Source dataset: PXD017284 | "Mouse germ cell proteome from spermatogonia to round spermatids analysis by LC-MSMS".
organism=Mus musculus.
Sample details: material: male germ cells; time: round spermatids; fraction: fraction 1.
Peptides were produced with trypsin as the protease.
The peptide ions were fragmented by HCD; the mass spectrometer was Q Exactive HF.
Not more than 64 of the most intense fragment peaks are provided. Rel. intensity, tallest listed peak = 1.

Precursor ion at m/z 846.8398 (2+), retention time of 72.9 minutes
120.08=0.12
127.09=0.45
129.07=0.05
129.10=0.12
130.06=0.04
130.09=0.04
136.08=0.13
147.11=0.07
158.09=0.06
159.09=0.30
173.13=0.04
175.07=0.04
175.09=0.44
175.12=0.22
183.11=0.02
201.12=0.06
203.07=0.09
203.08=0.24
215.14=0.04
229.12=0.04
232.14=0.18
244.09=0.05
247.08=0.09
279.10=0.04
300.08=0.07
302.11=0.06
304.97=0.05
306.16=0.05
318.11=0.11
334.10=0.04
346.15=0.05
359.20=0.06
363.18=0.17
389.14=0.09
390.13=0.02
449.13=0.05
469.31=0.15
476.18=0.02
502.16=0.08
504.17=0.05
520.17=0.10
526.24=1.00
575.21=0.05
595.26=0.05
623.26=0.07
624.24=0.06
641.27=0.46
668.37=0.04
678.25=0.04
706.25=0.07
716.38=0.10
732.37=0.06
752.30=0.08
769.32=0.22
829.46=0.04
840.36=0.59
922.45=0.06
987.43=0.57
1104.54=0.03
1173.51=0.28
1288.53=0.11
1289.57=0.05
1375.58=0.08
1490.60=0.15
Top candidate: AMDSDWFAQN(deam)YMGR
Assignment confidence: 0.99
Modified residues: deamidation on N10
Elemental formula: C73H101N19O24S2
Mass error: -3.4 ppm
Source protein: Trifunctional enzyme subunit beta, mitochondrial (Hadhb, Q99JY0)
Residues: 393-406
Taxon: Mus musculus
Neutral mass: 1691.665 Da
Order taken from the database: A1-M2
Assignments:
120.08: F immonium
136.08: Y immonium
158.09: y1-NH3
159.09: W immonium
175.07: DS-CO internal
175.09: a2
175.12: y1
203.07: DS internal
203.08: b2
232.14: y2
244.09: QN(deam) internal
247.08: MD internal
279.10: N(deam)Y internal
302.11: DW internal
318.11: b3
334.10: MDS internal
346.15: y3-NH3
363.18: y3
389.14: SDW internal
449.13: MDSD internal
502.16: b5-H2O
504.17: DSDW internal
520.17: b5
526.24: y4
624.24: y5-NH3
641.27: y5
678.25: a6
706.25: b6
752.30: y6-NH3
769.32: y6
840.36: y7
987.43: y8
1173.51: y9
1288.53: y10
1375.58: y11
1490.60: y12